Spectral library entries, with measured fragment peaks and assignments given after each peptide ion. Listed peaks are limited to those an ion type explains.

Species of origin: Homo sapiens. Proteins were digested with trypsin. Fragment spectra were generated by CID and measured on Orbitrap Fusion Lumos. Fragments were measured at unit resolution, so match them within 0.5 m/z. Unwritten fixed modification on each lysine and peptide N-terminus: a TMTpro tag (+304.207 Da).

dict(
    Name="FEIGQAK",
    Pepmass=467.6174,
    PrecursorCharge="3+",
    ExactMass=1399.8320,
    ions={261.7: (6, "y2++"), 325.8: (20, "y3++"), 347.7: (10, "b3++"), 354.2: (14, "y4++"), 367.3: (4, "b4-H2O++"), 376.2: (53, "b4++"), 410.6: (6, "y5++"), 431.3: (6, "b5-H2O++"), 440.2: (60, "b5++"), 451.2: (100, "y1"), 461.5: (26, "parent-H2O+++"), 475.8: (67, "b6++ or y6++"), 522.3: (72, "y2"), 523.3: (6, "y2 isotope"), 581.2: (23, "b2"), 582.2: (4, "b2 isotope"), 650.4: (3, "y3"), 694.3: (61, "b3"), 695.4: (11, "b3 isotope"), 751.3: (14, "b4"), 752.3: (4, "b4 isotope"), 879.4: (3, "b5")}
)
Estimated probability: 0.99